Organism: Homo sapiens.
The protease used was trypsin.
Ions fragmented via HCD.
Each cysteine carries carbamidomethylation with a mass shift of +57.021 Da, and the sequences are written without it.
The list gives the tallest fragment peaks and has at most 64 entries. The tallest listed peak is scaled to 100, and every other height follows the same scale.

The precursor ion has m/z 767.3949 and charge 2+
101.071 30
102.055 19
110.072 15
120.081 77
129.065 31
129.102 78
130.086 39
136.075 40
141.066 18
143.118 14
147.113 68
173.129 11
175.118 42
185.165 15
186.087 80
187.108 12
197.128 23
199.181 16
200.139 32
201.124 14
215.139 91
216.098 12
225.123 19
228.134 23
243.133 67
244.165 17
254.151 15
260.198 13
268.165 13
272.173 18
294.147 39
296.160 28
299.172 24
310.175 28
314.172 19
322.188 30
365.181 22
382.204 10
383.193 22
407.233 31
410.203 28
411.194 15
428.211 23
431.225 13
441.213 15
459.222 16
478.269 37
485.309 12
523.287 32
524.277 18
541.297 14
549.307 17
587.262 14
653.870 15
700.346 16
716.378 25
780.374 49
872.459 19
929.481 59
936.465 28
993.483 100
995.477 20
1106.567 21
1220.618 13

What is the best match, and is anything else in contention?
ELANLGGVCAAALM(+15.99)K
Certainty: 0.99

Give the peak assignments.
mz,ion
147.11,y(1)
294.15,y(2)
407.23,y(3)
478.27,y(4)
549.31,y(5)
780.37,y(7)
936.47,y(9)
993.48,y(10)
1106.57,y(11)
1220.62,y(12)
243.13,b(2)
314.17,b(3)
428.21,b(4)
541.30,b(5)
129.10,y(1)-H2O
130.09,y(1)-NH3
485.31,y(5)-CH4SO
716.38,y(7)-CH4SO
872.46,y(9)-CH4SO
929.48,y(10)-CH4SO
225.12,b(2)-H2O
296.16,b(3)-H2O
410.20,b(4)-H2O
523.29,b(5)-H2O
524.28,b(5)-NH3
102.06,a(1)
215.14,a(2)
186.09,int AN
200.14,int NL-CO
228.13,int NL
299.17,int LAN